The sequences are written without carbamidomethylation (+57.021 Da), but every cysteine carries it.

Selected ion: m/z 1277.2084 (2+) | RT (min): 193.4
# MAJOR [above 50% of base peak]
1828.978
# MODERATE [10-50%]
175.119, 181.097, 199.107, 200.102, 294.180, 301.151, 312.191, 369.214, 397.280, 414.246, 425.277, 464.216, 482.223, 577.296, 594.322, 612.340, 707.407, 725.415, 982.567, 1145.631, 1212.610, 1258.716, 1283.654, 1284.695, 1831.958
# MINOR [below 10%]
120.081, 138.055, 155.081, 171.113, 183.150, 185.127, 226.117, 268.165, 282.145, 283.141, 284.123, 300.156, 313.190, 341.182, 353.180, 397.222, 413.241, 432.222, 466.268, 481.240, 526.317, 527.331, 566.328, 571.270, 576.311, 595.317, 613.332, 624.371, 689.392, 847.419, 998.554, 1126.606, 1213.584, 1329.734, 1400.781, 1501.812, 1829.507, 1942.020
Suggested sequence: QATPTLIPTETAALYPSSALLPAAR 99%
PTMs: none
Explained intensity: 67%
Bond coverage: 11 of 24
Protein match: Epithelial splicing regulatory protein 2 (ESRP2, Q9H6T0)
Residues: 591-615
Stretches of unproven order: Q1-A2, P4-L6, P8-T11, P16-L20, P22-A24
Peak annotations: 175.119 is y1 +R | 414.246 is y4 +PAA | 527.331 is y5 +L | 982.567 is y10 | 1145.631 is y11 +Y | 1258.716 is y12 +L | 1400.781 is y14 +AA | 1828.978 is y18 | 200.102 is b2 +QA | 301.151 is b3 +T | 612.340 is b6 +PTL | 725.415 is b7 +I | 397.222 is y4-NH3 | 283.141 is b3-H2O | 284.123 is b3-NH3 | 481.240 is b5-H2O | 482.223 is b5-NH3 | 594.322 is b6-H2O | 707.407 is b7-H2O | 171.113 is int TP-CO | 181.097 is int TP-H2O | 185.127 is int AL | 199.107 is int TP | 282.145 is int TPT-H2O | 294.180 is int PTL-H2O | 300.156 is int TPT | 312.191 is int PTL | 413.241 is int TPTL | 425.277 is int PTLI | 571.270 is int PTETAA

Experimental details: This one is from Homo sapiens. Conditions of this sample: material: breast tumour tissue (FFPE) spiked with super-SILAC mix. Fragmentation type: HCD.